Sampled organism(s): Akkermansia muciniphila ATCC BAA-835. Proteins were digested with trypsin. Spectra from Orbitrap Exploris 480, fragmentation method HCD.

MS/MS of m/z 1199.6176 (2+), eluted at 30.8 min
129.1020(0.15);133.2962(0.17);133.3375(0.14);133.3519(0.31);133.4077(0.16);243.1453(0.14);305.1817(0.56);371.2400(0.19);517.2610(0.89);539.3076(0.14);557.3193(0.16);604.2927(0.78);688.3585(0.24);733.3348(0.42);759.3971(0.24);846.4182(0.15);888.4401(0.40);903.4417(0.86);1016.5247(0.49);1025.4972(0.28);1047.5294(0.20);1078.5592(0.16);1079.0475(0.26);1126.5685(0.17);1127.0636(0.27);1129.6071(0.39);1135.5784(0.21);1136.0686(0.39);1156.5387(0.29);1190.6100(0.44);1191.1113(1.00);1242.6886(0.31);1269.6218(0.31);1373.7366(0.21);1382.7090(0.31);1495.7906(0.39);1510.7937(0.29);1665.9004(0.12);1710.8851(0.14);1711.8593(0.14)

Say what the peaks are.
precursor-NH3²⁺ = 1191.1113, y5 = 517.2610, y9 = 903.4417, y6 = 604.2927, y3 = 305.1817, y10 = 1016.5247, precursor-H2O²⁺ = 1190.6100, y7 = 733.3348, b7 = 888.4401, y11 = 1129.6071, b12 = 1495.7906, y12 = 1242.6886, b11 = 1382.7090, b10 = 1269.6218, b9 = 1156.5387, y14 = 1510.7937, b8 = 1025.4972, y20-NH3²⁺ = 1127.0636, b6 = 759.3971, b5 = 688.3585, y20²⁺ = 1135.5784, y13 = 1373.7366, b18²⁺ = 1047.5294, b3 = 371.2400, b20²⁺ = 1126.5685, b4 = 557.3193, y1-H2O = 129.1020, y8 = 846.4182, y16 = 1710.8851, b4-H2O = 539.3076, b2 = 243.1453, b14 = 1665.9004

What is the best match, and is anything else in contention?
1. KNKWMAEHMLLLGIESPDGTK (confidence 99%)

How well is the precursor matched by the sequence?
The error is +0.9 ppm, given a calculated m/z of 1199.6165.

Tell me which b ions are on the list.
b2, b3, b4, b5, b6, b7, b8, b9, b10, b11, b12, b14, b18 and b20.

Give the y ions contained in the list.
y3, y5, y6, y7, y8, y9, y10, y11, y12, y13, y14, y16 and y20.

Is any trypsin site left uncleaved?
missed=2; after K1 and K3.